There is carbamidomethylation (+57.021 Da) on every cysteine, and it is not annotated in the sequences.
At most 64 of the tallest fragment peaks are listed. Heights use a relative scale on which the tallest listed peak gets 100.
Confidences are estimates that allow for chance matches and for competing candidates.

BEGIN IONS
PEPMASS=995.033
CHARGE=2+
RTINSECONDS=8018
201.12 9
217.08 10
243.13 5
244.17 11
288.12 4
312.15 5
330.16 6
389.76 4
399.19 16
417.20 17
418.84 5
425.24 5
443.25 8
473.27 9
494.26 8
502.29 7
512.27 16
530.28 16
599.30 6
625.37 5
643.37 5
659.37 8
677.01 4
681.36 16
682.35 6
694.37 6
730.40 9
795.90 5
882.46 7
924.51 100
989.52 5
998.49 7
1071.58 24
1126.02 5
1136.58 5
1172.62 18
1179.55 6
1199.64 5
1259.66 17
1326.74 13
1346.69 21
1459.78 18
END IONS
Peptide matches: {"SLSEILSSTFPPASVTGAPK": "95%"}
Modified residues: none
Elemental formula: C89H145N21O30
Calculated monoisotopic mass: 1988.0466 Da
Intensity explained: 74%
Bond coverage: 12 of 19
From protein: p-aminobenzoate synthetase (pabB, O67217)
Organism: Aquifex aeolicus
Peak assignments: y10 = 924.51, y11 = 1071.58, y14 = 1346.69, y15 = 1459.78, y12 = 1172.62, b4 = 417.20, b12 = 1259.66, b4-H2O = 399.19, b5-H2O = 512.27, b5 = 530.28, y2 = 244.17, internal-SE = 217.08, b7 = 730.40, y5 = 473.27, b2 = 201.12, y7 = 659.37, internal-LSEI = 443.25, a5 = 502.29, internal-LSE = 330.16, internal-LSE-H2O = 312.15, internal-EI = 243.13, b6 = 643.37

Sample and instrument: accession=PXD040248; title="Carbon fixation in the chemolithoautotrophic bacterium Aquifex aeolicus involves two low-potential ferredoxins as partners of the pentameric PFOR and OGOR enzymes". The sample analysed here came from Aquifex aeolicus. Recorded for this sample: strain: VF5; material: cells; medium: SME mineral medium with H2/CO2 and thiosulfate; time: late exponential phase; extract: soluble fraction. The peptides result from digestion with trypsin. The instrument in this experiment was Q Exactive; ions were fragmented by HCD.